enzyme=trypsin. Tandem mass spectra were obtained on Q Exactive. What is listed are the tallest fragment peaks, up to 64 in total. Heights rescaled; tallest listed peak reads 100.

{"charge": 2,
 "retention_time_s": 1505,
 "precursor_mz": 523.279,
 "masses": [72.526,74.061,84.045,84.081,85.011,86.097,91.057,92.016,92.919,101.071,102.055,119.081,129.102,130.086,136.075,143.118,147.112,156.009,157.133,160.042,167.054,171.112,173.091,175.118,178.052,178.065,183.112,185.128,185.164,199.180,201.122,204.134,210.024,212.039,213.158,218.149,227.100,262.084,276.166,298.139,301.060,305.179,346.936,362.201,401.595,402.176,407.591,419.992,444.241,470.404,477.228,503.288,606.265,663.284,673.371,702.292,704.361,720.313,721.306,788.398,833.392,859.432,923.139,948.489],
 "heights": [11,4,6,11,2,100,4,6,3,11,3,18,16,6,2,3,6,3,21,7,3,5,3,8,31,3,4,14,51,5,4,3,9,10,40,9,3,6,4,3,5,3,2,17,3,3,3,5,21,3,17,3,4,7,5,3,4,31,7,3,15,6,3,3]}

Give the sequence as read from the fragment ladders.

Precursor m/z = 523.279, charge = 2+, neutral mass = 1044.543 Da.

y series, read from the C-terminus, beginning at water plus a proton (19.018):
y1 147.112: +128.094 = K
y2 204.134: +57.022 = G
y3 305.179: +101.045 = T
y4 362.201: +57.022 = G
y5 477.228: +115.027 = maybe D
y6 606.265: +129.037 = E
y7 663.284: +57.019 = G
y8 720.313: +57.029 = G
y9 833.392: +113.079 = L/I
From the final y ion to the whole peptide (MH+): 212.16 = a gap consistent with L/I + V

Combined: (212.16 Da)LGGE(115.027 Da)GTGK. These steps give only the mass of each gap. Mass does not tell L from I, so L stands for either.

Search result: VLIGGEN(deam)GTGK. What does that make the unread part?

- VL: calculated 212.152, observed 212.16
- N(deam): calculated 115.027, observed 115.027
Total: 1044.545 Da calculated, 1044.543 Da from the precursor.

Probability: 99%
Ion assignments: immonium T 74.061; immonium E-H2O 84.045; immonium K-NH3 84.081; immonium L/I 86.097; immonium E 102.055; y1-H2O 129.102; y1-NH3 130.086; internal IG-CO 143.118; y1 147.112; internal IG 171.112; a2 185.164; y2 204.134; b2 213.158; y3 305.179; y4 362.201; y5 477.228; y6 606.265; y7 663.284; y8-H2O 702.292; y8 720.313; y9 833.392